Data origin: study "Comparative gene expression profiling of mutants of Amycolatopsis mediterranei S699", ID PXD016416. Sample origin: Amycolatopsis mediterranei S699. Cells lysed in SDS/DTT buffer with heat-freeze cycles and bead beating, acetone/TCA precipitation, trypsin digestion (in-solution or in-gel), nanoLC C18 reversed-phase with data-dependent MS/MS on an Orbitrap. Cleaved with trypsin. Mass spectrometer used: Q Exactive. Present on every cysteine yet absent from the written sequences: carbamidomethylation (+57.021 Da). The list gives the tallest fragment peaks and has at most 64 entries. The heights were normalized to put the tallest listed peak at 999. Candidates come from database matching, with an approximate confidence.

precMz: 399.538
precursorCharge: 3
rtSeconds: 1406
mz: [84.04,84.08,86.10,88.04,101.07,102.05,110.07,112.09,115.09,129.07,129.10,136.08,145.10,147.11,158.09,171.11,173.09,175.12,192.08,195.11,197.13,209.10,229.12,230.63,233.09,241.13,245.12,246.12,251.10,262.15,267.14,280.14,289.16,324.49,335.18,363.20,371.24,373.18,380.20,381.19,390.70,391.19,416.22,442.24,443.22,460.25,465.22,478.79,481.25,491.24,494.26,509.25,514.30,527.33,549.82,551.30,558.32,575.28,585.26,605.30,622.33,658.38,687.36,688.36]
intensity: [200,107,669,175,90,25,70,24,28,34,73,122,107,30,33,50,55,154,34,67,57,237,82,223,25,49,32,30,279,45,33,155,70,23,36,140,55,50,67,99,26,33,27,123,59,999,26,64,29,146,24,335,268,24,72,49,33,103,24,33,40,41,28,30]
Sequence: AHATQIDPTSR
Confidence: 99%
Next best: nothing close
Chemical formula: C49H81N17O18
Theoretical neutral mass: 1195.5945 Da
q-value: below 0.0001
Source protein: Mycothiol S-conjugate amidase (mca, A0A9R0P5X4)
Species: Amycolatopsis mediterranei
Observed mass: 1195.592 Da
Explained peaks:
| m/z | ion |
|---|---|
| 84.04 | imm(Q-NH3) |
| 86.10 | imm(L/I) |
| 88.04 | imm(D) |
| 101.07 | imm(Q) |
| 110.07 | imm(H) |
| 112.09 | imm(R-NH3) |
| 145.10 | internal AT-CO |
| 158.09 | y1-NH3 |
| 173.09 | internal AT |
| 175.12 | y1 |
| 209.10 | b2 |
| 229.12 | internal ID |
| 230.63 | y4^2 |
| 245.12 | y2-NH3 |
| 246.12 | b5-H2O^2 |
| 262.15 | y2 |
| 280.14 | b3 |
| 363.20 | y3 |
| 381.19 | b4 |
| 442.24 | y4-H2O |
| 443.22 | y4-NH3 |
| 460.25 | y4 |
| 481.25 | a5 |
| 491.24 | b5-H2O |
| 509.25 | b5 |
| 575.28 | y5 |
| 605.30 | b6-NH3 |
| 622.33 | b6 |
| 688.36 | y6 |